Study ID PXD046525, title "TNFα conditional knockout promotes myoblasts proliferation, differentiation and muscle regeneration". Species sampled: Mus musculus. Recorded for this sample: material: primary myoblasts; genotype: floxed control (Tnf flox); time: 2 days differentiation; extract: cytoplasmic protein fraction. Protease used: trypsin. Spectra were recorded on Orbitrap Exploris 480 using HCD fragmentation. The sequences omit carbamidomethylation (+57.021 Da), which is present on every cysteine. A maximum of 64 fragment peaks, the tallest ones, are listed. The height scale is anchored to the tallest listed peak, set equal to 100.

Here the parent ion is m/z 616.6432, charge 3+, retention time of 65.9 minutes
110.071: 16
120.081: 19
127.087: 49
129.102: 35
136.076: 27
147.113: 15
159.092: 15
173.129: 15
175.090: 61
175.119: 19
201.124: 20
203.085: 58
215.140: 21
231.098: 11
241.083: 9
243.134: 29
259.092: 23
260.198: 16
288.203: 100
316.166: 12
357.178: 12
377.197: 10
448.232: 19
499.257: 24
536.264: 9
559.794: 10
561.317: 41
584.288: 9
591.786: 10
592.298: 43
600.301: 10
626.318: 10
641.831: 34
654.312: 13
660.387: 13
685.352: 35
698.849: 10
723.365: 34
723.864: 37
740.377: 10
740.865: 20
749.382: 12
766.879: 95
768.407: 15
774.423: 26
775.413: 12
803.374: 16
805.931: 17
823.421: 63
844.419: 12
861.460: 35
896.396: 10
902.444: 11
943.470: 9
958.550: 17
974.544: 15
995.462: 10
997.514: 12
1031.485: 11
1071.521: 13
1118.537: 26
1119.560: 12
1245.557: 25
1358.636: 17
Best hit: AMLSYVWPEDRPDLR
How sure: high
Mods: none; Molecular formula: C83H126N22O24S; Precursor mass error: +2.3 ppm; Matched intensity: 45%; Bonds covered: 8 of 14; Neutral mass: 1846.908 Da; Residues whose order the peaks leave open: A1-M2, P8-D13
Assignments:
175.119	y1+
288.203	y2+
997.514	y8+
499.257	y8++
592.298	y9++
641.831	y10++
723.365	y11++
766.879	y12++
823.421	y13++
203.085	b2+
316.166	b3+
175.090	a2+
173.129	LS-CO internal
201.124	LS internal
136.076	imm(Y)
159.092	imm(W)
723.864	y11++ isotope
Likely interfering peptide: EELSNVLAAMR (2+), giving b2+ 259.092, y3+ 377.197, y4+ 448.232, y5+ 561.317, y6+ 660.387, y8+ 861.460, y9+ 974.544